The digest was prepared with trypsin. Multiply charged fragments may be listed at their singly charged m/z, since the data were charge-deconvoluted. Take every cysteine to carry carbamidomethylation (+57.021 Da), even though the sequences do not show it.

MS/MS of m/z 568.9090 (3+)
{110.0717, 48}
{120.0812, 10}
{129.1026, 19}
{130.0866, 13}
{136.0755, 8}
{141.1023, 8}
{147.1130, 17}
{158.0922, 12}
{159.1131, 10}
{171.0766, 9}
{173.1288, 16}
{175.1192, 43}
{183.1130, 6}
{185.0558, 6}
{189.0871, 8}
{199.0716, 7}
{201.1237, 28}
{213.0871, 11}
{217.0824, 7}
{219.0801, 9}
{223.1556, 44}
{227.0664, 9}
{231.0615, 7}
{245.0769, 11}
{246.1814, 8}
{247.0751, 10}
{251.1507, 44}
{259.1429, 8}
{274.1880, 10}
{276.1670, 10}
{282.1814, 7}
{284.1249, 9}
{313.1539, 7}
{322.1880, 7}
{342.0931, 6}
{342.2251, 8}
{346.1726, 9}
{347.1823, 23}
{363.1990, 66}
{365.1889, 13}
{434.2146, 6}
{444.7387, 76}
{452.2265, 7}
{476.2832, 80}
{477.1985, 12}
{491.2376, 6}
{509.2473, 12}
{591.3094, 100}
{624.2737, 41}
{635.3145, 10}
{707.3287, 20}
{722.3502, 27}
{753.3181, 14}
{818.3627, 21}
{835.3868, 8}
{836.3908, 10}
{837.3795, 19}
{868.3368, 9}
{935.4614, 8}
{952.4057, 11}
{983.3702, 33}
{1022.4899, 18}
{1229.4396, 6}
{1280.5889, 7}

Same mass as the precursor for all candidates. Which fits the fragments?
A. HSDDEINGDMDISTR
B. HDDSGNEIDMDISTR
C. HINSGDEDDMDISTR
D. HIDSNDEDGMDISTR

Best fit: C

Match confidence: confident, 99%
Fragment annotation: [(110.0717, "immonium H"), (158.0922, "y1-NH3"), (171.0766, "ST-H2O internal"), (173.1288, "IS-CO internal"), (175.1192, "y1"), (183.1130, "IS-H2O internal"), (189.0871, "ST internal"), (201.1237, "IS internal"), (217.0824, "DE-CO internal"), (219.0801, "DM-CO internal"), (223.1556, "a2"), (227.0664, "DE-H2O internal"), (231.0615, "DD internal"), (245.0769, "DE internal"), (247.0751, "DM internal"), (251.1507, "b2"), (259.1429, "y2-NH3"), (276.1670, "y2"), (346.1726, "y3-NH3"), (347.1823, "b3-H2O"), (363.1990, "y3"), (434.2146, "b4-H2O"), (452.2265, "b4"), (476.2832, "y4"), (491.2376, "b5-H2O"), (509.2473, "b5"), (591.3094, "y5"), (624.2737, "b6"), (722.3502, "y6"), (753.3181, "b7"), (837.3795, "y7"), (868.3368, "b8"), (952.4057, "y8"), (983.3702, "b9"), (1229.4396, "b11")]